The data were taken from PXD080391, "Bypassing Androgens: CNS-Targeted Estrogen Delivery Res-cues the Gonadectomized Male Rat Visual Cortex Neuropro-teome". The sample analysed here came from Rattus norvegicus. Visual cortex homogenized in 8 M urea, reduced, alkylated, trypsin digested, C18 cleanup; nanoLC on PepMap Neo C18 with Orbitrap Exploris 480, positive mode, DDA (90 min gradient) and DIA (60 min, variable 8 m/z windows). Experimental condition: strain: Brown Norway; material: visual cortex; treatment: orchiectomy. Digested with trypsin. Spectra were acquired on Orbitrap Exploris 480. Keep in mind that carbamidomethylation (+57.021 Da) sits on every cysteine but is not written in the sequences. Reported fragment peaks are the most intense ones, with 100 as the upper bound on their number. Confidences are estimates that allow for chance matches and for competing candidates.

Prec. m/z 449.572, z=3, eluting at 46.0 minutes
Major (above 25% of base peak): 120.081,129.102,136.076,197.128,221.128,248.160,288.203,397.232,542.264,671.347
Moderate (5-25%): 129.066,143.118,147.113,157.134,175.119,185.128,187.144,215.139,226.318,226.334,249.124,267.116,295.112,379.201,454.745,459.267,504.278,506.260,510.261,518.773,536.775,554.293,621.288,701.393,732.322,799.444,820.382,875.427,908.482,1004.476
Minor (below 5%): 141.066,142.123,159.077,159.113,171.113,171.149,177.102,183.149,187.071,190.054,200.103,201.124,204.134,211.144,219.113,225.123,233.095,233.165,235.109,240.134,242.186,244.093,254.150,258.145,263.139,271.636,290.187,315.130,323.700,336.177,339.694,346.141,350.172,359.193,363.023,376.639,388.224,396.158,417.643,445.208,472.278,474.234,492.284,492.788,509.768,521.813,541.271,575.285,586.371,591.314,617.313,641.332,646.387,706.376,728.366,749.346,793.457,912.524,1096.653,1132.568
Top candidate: LTKEFSVYMTK
Estimated confidence: 99%
Mods: none
Monoisotopic mass: 1345.6952 Da
Cleavages seen: 10 of 10
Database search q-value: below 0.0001
Neutral mass: 1345.694 Da
Stretches of unproven order: none
Labelled peaks:
m/z 120.081: imm(F)
m/z 129.102: y1-H2O+
m/z 136.076: imm(Y)
m/z 147.113: y1+
m/z 187.144: a2+
m/z 197.128: b2-H2O+
m/z 215.139: b2+
m/z 248.160: y2+
m/z 271.636: y4++
m/z 350.172: internal SVY
m/z 359.193: internal TKE
m/z 379.201: y3+
m/z 396.158: internal YMT
m/z 472.278: b4+
m/z 506.260: internal TKEF
m/z 541.271: b9-H2O++
m/z 542.264: y4+
m/z 617.313: y10++
m/z 641.332: y5+
m/z 706.376: b6+
m/z 728.366: y6+
m/z 875.427: y7+
m/z 1004.476: y8+
m/z 1132.568: y9+